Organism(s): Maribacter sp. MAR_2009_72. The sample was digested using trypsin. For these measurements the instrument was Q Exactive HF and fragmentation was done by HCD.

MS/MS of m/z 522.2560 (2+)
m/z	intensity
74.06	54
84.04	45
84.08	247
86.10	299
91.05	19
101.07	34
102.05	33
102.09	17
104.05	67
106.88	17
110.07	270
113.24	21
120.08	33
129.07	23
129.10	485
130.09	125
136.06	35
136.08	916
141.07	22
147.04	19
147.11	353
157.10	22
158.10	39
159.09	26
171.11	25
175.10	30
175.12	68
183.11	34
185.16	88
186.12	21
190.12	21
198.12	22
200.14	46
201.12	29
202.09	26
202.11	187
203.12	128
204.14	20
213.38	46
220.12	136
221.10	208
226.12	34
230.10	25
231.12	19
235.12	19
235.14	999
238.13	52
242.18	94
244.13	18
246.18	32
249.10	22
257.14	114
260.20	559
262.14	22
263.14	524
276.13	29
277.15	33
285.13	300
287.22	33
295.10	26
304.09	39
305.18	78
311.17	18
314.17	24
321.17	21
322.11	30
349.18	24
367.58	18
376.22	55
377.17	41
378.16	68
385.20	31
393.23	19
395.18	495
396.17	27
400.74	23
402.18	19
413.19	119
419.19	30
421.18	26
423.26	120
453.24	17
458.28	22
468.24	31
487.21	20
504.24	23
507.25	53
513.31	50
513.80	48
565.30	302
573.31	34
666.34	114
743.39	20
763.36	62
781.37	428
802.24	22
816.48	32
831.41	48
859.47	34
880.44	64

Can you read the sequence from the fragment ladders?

The precursor m/z of 522.2560 at charge 2+ translates to a neutral mass of 1042.497 Da.

y fragments, read from the C-terminus, starting with one water and one proton (19.018):
y1 147.11: +128.09 = K
y3 305.18: +158.07 = a gap that fits A + S, or G + T (order open)
y4 468.24: +163.06 = Y
y5 565.30: +97.06 = P
y6 666.34: +101.04 = T
y7 781.37: +115.03 = D
y8 880.44: +99.07 = V
Gap between the last y ion and the whole peptide (MH+): 163.06 = Y

The b series is read from the N-terminus and starts from a proton (1.007):
b2 263.14: +262.13 = a gap that fits V + Y (order open)
b3 378.16: +115.02 = D

These steps get as far as YVDTPY[gap 158.07]K, leaving the gaps open.

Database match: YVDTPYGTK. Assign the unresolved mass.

GT weighs 158.069, for the gap of 158.07.
Total: 1042.497 Da calculated, 1042.497 Da from the precursor.

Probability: 99%
Peak assignments: y1 (147.11), y3 (305.18), y4 (468.24), y5 (565.30), y6 (666.34), y7 (781.37), y8 (880.44), b2 (263.14), b3 (378.16), y1-H2O (129.10), y1-NH3 (130.09), y7-H2O (763.36), a2 (235.14), TPYG internal (419.19), Imm-T (74.06), Imm-K-NH3 (84.08), Imm-Y (136.08)